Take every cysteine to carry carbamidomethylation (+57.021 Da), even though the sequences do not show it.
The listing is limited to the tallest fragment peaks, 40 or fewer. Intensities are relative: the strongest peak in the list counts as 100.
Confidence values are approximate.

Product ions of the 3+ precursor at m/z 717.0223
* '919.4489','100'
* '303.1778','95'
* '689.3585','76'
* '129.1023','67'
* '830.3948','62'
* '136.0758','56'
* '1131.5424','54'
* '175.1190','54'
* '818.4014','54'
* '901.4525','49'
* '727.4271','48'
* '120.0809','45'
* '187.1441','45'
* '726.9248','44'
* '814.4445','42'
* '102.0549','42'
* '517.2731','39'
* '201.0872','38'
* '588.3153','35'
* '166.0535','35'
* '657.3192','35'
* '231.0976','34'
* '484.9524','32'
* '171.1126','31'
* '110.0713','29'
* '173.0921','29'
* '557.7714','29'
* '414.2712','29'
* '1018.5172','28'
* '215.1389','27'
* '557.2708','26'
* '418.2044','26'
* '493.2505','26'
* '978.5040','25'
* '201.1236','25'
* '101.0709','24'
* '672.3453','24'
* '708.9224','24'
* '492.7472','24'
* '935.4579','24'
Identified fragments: 175.1190 -> y1 +R | 303.1778 -> y2 +Q | 418.2044 -> y3 +D | 517.2731 -> y4 +V | 588.3153 -> y5 +A | 689.3585 -> y6 +T | 818.4014 -> y7 +E | 919.4489 -> y8 +T | 1018.5172 -> y9 +V | 672.3453 -> b6 | 901.4525 -> b9 +GTA | 1131.5424 -> b11 +TE | 492.7472 -> b10-H2O²⁺ | 557.2708 -> b11-H2O²⁺ | 171.1126 -> int AV | 173.0921 -> int TA | 201.1236 -> int VT | 231.0976 -> int TE | 101.0709 -> Imm-Q | 102.0549 -> Imm-E | 120.0809 -> Imm-F | 493.2505 -> b10-H2O²⁺ iso1 | 557.7714 -> b11-H2O²⁺ iso1
Sequences that fit:
1. FRPVGDGTATEVTETAVDQR	99%
Chemical formula: C90H145N27O34 | Calculated mass: 2148.0447 Da | Precursor mass error: +0.2 ppm | Intensity explained: 59% | Bond coverage: 11 of 19 | Measured neutral mass: 2148.045 Da | Order not fixed by the main ion series: F1-D6, G7-A9, T10-E11

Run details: The protein sample was treated with trypsin for digestion. Mass spectrometer Orbitrap Exploris 480, fragmentation HCD.